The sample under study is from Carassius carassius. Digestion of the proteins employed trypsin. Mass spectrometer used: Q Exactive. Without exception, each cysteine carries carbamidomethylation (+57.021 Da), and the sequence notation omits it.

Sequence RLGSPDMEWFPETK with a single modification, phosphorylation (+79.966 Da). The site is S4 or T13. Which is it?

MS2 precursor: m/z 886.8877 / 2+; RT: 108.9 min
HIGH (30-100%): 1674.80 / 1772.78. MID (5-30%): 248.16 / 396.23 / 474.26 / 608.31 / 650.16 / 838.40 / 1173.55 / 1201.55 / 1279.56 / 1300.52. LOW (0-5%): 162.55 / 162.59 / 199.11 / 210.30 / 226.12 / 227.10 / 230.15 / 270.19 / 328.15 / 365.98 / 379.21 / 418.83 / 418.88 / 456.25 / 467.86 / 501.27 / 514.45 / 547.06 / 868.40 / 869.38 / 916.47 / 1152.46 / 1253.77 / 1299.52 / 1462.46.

The answer is S4, corresponding to RLGS[Phospho]PDMEWFPETK. What is seen for y_2 at 248.16, y_4 at 474.26 and y_10 at 1279.56 fits S4 and does not fit T13.

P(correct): 0.99
Matched peaks:
y_2-H2O: 230.15
y_2: 248.16
b_2: 270.19
PET internal: 328.15
b_4-H3PO4: 396.23
y_4-H2O: 456.25
y_4: 474.26
b_6-H3PO4: 608.31
b_8-H3PO4: 868.40
b_9: 1152.46
b_10-H3PO4: 1201.55
y_10: 1279.56
b_10: 1299.52
precursor: 1772.78